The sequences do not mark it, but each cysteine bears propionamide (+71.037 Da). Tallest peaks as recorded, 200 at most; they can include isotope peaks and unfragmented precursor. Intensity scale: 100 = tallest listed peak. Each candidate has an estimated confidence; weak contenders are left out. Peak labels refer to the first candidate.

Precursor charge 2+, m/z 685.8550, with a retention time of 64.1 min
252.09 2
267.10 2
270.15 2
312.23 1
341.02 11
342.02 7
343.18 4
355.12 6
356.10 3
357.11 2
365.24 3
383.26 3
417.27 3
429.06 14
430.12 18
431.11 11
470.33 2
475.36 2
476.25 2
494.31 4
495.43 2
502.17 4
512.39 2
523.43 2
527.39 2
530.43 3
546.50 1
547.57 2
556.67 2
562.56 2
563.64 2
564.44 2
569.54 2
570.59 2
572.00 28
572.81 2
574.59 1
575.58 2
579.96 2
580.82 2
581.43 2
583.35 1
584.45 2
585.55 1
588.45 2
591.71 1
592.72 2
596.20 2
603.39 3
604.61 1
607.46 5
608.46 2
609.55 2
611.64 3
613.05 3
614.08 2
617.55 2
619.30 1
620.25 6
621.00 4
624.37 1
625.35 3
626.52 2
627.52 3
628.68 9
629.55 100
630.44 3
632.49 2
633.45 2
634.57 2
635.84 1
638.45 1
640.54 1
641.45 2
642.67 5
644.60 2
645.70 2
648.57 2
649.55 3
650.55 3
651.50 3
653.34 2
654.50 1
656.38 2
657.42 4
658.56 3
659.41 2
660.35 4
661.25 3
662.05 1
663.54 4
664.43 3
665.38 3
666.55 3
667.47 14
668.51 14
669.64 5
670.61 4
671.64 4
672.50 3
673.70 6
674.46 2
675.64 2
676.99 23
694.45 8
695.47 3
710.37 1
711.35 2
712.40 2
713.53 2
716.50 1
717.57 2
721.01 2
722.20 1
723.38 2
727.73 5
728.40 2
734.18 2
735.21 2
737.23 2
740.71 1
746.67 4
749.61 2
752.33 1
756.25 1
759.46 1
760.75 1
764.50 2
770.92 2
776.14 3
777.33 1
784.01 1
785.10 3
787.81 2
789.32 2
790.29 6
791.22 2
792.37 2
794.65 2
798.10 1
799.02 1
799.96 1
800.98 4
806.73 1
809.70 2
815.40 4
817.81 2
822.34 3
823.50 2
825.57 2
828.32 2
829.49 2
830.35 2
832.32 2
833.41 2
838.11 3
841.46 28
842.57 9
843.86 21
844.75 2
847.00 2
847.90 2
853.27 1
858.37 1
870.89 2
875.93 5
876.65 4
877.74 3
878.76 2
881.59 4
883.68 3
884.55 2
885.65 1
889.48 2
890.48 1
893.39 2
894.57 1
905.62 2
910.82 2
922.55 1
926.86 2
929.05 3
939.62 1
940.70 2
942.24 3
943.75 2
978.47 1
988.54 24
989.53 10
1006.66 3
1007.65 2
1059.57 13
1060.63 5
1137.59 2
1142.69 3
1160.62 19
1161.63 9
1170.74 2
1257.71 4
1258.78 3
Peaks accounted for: 629.55 is y11^2+ | 572.00 is y10-H2O^2+ | 841.46 is y7 | 988.54 is y8 | 676.99 is p-H2O^2+ | 1160.62 is y10 | 1059.57 is y9 | 989.53 is y8 isotope | 842.57 is y7 isotope | 1161.63 is y10 isotope | 694.45 is y6 | 1060.63 is y9 isotope | 607.46 is y5 | 1257.71 is y11 | 494.31 is y4 | 1258.78 is y11 isotope | 383.26 is b4 | 695.47 is y6 isotope | 1142.69 is y10-H2O | 1006.66 is b9 | 476.25 is y4-H2O | 764.50 is b7 | 1007.65 is b9 isotope | 608.46 is y5 isotope | 495.43 is y4 isotope
ID: IPTAFFSLEMSK
Confidence in the match: confident
Chemical formula: C64H99N13O18S
Theoretical neutral mass: 1369.6952 Da
Mass error: +0.2 ppm
Explained intensity: 38%
Residues the ladder does not order: M10-K12

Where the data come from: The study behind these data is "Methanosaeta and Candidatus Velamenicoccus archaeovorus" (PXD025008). Experimental condition: run type: fraction series; organism: Methanosaeta and Candidatus Velamenicoccus archaeovorus (enrichment culture); material: cells; medium: methanogenic medium with limonene as carbon source; fraction: gel slice 02. Digestion of the proteins employed trypsin. Acquisition: CID on LTQ Orbitrap Velos. Fragment tolerance: 0.5 m/z.